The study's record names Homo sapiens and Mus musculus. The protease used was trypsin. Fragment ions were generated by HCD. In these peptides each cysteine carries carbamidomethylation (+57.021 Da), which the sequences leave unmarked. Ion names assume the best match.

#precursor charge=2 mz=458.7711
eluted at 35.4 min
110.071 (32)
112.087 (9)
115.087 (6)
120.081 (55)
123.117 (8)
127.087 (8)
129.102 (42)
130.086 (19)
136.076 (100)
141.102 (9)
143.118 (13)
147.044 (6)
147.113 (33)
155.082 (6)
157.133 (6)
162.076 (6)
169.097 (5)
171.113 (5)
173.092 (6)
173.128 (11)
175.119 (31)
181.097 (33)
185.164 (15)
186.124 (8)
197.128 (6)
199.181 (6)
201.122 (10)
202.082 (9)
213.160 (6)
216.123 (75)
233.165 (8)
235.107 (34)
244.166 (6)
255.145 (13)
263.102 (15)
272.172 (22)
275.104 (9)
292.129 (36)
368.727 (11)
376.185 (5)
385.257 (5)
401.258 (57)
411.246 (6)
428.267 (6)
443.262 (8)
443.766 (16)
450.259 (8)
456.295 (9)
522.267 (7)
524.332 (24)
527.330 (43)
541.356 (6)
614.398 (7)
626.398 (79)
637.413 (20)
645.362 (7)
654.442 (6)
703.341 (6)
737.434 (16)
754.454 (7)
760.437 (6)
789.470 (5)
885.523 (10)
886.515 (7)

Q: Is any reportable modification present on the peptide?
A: No.

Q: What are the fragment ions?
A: [(175.119, "y1+ +R"), (272.172, "y2+ +P"), (428.267, "y3+ +R"), (541.356, "y4+ +L"), (654.442, "y5+ +L"), (401.258, "y6++ +F"), (263.102, "b2+ +DF"), (376.185, "b3+ +L"), (645.362, "b5+ +LR"), (255.145, "y2-NH3+"), (411.246, "y3-NH3+"), (524.332, "y4-NH3+"), (637.413, "y5-NH3+"), (235.107, "a2+"), (450.259, "parent-NH3++"), (112.087, "imm(R-NH3)"), (120.081, "imm(F)")]

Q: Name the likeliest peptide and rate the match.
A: DFLLRPR
Assignment confidence: almost certain, 99%